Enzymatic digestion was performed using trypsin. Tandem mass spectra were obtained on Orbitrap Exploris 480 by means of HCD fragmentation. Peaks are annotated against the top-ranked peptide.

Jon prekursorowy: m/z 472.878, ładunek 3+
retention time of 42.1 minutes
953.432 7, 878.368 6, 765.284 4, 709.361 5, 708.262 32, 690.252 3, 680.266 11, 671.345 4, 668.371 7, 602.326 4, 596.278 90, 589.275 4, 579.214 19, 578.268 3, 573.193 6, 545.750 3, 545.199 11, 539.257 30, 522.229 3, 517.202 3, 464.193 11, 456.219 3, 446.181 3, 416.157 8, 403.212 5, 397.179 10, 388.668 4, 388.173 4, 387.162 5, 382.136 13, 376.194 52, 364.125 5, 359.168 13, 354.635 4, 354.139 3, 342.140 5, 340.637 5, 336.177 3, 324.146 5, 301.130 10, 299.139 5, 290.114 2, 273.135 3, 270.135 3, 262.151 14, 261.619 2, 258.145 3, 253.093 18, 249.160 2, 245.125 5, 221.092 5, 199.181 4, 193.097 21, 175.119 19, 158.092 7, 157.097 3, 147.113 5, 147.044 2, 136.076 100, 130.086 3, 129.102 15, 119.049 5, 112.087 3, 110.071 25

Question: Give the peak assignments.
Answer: y1 +R (175.119), y2 +S (262.151), y3 +N (376.194), y4 +Y (539.257), y4++ (270.135), y5 +G (596.278), y6 +I (709.361), y8 +DE (953.432), y9++ +H (545.750), b3 +YYH (464.193), b4++ +D (290.114), b5 +E (708.262), b5++ (354.635), b7 +IG (878.368), y1-NH3 (158.092), y2-NH3 (245.125), y3-NH3 (359.168), y4-NH3 (522.229), y4-NH3++ (261.619), y5-H2O (578.268), b3-H2O (446.181), b5-H2O (690.252), a2 (299.139), a5 (680.266), internal-GY-CO (193.097), internal-GY (221.092), internal-HD (253.093), internal-YH-CO (273.135), internal-YH (301.130), internal-HDE-H2O (364.125), internal-HDE (382.136), internal-YHD (416.157), internal-YHDE (545.199), immonium H (110.071), immonium R-NH3 (112.087), immonium Y (136.076)

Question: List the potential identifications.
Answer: YYHDEIGYNSR
Match confidence: almost certain, 99%
Also possible: n/a

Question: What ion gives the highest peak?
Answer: The ion immonium Y accounts for m/z 136.076: the immonium ion of tyrosine.

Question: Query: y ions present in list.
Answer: y1, y2, y3, y4, y5, y6, y8 and y9.

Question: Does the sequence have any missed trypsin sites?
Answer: Missed cleavages: none.

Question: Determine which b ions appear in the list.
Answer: b3, b4, b5 and b7.